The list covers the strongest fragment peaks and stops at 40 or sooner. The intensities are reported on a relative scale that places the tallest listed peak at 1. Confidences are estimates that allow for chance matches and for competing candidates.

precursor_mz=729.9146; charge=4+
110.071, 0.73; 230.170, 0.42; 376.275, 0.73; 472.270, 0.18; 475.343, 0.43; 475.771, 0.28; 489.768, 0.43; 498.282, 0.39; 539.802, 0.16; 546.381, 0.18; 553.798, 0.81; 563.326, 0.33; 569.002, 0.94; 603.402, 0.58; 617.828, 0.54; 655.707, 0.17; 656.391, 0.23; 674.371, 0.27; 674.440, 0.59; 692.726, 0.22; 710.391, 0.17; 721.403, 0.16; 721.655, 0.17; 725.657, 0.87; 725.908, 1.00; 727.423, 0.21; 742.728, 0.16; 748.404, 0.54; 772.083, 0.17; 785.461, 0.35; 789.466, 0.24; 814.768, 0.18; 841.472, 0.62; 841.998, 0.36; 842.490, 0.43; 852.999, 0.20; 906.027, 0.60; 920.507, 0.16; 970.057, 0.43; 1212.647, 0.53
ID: [TMT6plex]-NQIAANHQQLK[TMT6plex]PYYDAGAVK[TMT6plex] (99%)
Modified residues: a TMT 6/10/11-plex tag on the N-terminus, a TMT 6/10/11-plex tag on K11 and a TMT 6/10/11-plex tag on K20; Monoisotopic mass: 2915.6226 Da; Precursor mass error: +2.3 ppm; Cleavages seen: 16 of 19; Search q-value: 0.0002; Precursor neutral mass: 2915.629 Da; Order not fixed by the main ion series: N1-Q2, I3-A4, P12-Y13
Interpreted peaks: 110.07 Imm-H | 230.17 cleaved tag | 376.28 y1 | 472.27 b2 | 475.34 y2 | 489.77 b7++ | 546.38 y3 | 553.80 b8++ | 569.00 b11+++ | 603.40 y4 | 617.83 b9++ | 655.71 b13+++ | 656.39 b4 | 674.37 b10++ | 674.44 y5 | 692.73 y14+++ | 725.66 p-NH3++++ | 725.91 p-NH3++++ iso1 | 727.42 b5 | 748.40 b15+++ | 772.08 b16+++ | 785.46 y10++ | 789.47 y6 | 814.77 b18+++ | 841.47 b6 | 842.00 y11++ | 853.00 b11++ | 906.03 y12++ | 970.06 y13++ | 1212.65 y9

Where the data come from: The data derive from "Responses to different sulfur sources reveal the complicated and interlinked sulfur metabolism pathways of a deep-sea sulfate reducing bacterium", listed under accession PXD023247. Species: Oceanidesulfovibrio marinus. Experimental condition: run type: fraction series; strain: CS1; material: cells. Digest: trypsin. These are HCD spectra acquired on Q Exactive Plus.